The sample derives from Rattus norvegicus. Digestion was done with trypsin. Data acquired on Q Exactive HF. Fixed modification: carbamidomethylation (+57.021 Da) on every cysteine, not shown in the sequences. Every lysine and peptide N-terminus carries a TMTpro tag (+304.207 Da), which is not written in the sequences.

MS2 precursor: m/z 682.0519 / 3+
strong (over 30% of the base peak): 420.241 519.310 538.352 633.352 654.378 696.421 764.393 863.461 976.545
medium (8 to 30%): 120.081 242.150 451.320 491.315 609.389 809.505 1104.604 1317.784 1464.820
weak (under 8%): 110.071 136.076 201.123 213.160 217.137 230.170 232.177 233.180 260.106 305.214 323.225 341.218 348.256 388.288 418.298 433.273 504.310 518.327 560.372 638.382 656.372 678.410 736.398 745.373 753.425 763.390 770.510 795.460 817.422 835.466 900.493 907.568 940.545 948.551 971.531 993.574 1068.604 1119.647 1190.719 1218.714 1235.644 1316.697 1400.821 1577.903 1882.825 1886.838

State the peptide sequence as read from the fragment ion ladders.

With a charge of 3+, the precursor at m/z 682.0519 amounts to 2043.134 Da as a neutral molecule.

The y ions, taken from the C-terminus, build up from water plus a proton (19.018):
y1 451.320: +432.302 = K(+304.21)
y2 538.352: +87.032 = S
y3 609.389: +71.037 = A
y4 696.421: +87.032 = S
y5 809.505: +113.084 = L/I
y6 940.545: +131.040 = M
y7 1068.604: +128.059 = Q
Last y ion to whole peptide (MH+): 975.54 = residues not identified by this step

Reading the b ions from the N-terminus, with a proton (1.007) as the start:
b? 433.273: +432.266 = a gap consistent with Q, or A + G, after taking off the terminal +304.21
b? 504.310: +71.037 = A
b? 633.352: +129.042 = E
b? 764.393: +131.041 = M
b? 863.461: +99.068 = V
b? 976.545: +113.084 = L/I
b? 1104.604: +128.059 = Q
b? 1235.644: +131.040 = M

Putting the steps together: (432.266 Da)AEMVLQMLSASK. This is not a full sequence. L stands for leucine or isoleucine, which have the same mass.

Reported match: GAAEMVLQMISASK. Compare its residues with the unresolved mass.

The gap of 432.266 is [TMTpro]-GA, calculated 432.266.
The whole peptide comes to 2043.135 Da, against 2043.134 measured.

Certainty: 99%
Matched peaks:
764.393,b5
863.461,b6
633.352,b4
696.421,y4
976.545,b7
538.352,y2
451.320,y1
609.389,y3
809.505,y5
242.150,internal LQ
1104.604,b8
940.545,y6
1235.644,b9
305.214,intact tag
835.466,a6
504.310,b3
736.398,a5
678.410,y4-H2O
260.106,internal QM
433.273,b2
948.551,a7
213.160,internal VL
1068.604,y7
201.123,internal IS
341.218,internal VLQ